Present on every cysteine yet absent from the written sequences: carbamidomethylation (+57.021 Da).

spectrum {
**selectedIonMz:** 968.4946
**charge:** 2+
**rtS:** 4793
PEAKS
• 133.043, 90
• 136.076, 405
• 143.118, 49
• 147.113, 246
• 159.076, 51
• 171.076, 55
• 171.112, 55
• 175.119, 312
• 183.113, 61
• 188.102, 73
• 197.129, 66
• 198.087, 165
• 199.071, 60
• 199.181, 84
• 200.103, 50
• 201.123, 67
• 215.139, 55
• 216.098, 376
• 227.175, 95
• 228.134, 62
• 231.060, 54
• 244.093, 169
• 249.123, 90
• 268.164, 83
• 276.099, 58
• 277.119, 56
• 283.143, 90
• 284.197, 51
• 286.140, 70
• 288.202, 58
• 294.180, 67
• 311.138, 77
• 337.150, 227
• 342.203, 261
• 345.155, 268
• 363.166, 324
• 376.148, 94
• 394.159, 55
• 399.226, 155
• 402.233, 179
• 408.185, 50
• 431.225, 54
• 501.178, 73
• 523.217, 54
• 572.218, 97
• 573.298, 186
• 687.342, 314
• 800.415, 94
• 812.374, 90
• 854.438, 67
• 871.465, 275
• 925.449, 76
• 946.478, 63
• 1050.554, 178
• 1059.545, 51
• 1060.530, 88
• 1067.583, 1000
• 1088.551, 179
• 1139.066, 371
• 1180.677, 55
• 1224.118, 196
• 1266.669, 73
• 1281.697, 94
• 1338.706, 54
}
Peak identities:
ion	m/z
y1	147.113
y4	402.233
y6	573.298
y7	687.342
y8	800.415
y9	871.465
y11	1067.583
y12	1180.677
b2	216.098
b3	363.166
y9-NH3	854.438
y11-NH3	1050.554
b2-H2O	198.087
b2-NH3	199.071
b3-H2O	345.155
a2	188.102
internal VA-CO	143.118
internal VA	171.112
internal PV	197.129
internal TL	215.139
internal IN	228.134
internal TF	249.123
internal PVA	268.164
internal FY-CO	283.143
internal VAI	284.197
internal FY	311.138
internal YET-H2O	376.148
internal YET	394.159
imm Y	136.076
Best candidate: NTFYETLPVAINGNGPTK, near certain, 99%
Mods: none | Precursor mass error: +0.4 ppm | Share of listed intensity explained: 58% | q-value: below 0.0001 | Protein match: Procollagen-lysine,2-oxoglutarate 5-dioxygenase 2 (PLOD2, O00469) | Order taken from the database: N1-T2, Y4-T6, P8-V9, G13-N14, G15-T17

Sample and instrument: The sample is from Homo sapiens. Experimental condition: strain: VM-CUB-1; material: cultured cells; genotype: HDAC5 overexpression (lentiviral); health: urothelial carcinoma; medium: DMEM GlutaMAX with 10% fetal calf serum. Protease: trypsin. The spectra come from Q Exactive, and fragmentation was by HCD.